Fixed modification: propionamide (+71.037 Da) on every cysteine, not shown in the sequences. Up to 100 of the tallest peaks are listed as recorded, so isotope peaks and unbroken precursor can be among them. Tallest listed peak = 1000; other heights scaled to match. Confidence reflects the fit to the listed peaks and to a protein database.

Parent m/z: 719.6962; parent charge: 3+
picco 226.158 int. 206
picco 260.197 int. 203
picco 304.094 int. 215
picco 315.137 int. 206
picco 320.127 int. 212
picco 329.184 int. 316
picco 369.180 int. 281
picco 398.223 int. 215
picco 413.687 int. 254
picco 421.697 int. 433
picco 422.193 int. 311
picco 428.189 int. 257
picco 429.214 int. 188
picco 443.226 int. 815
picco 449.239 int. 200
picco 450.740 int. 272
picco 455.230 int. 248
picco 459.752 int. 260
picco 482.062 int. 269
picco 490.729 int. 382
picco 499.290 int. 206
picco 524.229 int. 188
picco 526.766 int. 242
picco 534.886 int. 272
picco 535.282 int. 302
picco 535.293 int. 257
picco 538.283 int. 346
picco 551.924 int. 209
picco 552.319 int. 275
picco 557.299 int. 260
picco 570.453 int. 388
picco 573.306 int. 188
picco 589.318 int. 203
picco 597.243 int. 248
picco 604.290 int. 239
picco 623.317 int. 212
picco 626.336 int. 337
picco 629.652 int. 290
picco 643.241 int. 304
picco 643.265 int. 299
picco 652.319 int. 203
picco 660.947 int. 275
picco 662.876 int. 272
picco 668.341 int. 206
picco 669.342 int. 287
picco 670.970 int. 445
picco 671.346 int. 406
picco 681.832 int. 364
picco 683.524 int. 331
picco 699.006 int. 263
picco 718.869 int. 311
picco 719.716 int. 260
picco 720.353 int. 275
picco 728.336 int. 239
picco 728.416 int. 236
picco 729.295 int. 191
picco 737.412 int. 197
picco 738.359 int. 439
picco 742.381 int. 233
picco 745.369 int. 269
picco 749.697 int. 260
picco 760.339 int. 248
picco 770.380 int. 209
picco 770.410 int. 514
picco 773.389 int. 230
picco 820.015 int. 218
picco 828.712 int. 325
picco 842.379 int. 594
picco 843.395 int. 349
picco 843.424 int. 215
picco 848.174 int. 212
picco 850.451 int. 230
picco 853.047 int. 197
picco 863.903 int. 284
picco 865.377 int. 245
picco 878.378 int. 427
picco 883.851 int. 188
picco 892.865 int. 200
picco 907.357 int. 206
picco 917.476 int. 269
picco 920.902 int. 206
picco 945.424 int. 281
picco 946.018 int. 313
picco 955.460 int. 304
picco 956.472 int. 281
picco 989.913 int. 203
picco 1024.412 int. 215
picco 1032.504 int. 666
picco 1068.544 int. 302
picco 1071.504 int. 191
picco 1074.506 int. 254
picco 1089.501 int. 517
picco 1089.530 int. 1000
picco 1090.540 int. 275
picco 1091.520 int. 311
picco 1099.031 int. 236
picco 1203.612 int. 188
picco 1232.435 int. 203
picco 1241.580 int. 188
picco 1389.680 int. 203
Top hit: KAENPQCLLGDFVTEFFK
Chance of being right: 0.99
PTMs: only the fixed ones | Elemental formula: C99H149N23O29S | Monoisotopic mass: 2156.0612 Da | Intensity explained: 25% | Backbone bonds with an ion: 10 of 17 | Taxon: Homo sapiens | Measured neutral mass: 2156.067 Da | Order taken from the database: K1-E3, P5-Q6, T14-K18
Identified fragments:
671.346 → y5
770.410 → y6
917.476 → y7
1032.504 → y8
1089.530 → y9
745.369 → y12^2
329.184 → b3
443.226 → b4
668.341 → b6
842.379 → b7
421.697 → b7^2
955.460 → b8
1068.544 → b9
1071.504 → y9-H2O
320.127 → internal GDF
626.336 → internal PQCLL
1090.540 → y9 M+1

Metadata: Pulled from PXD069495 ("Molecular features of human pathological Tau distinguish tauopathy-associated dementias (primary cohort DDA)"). Origin (species): Homo sapiens. Recorded for this sample: material: cerebral cortex; clinical group: chronic traumatic encephalopathy; extract: sarkosyl-insoluble fraction. Protein cleavage by trypsin. Instrument of acquisition: timsTOF Pro.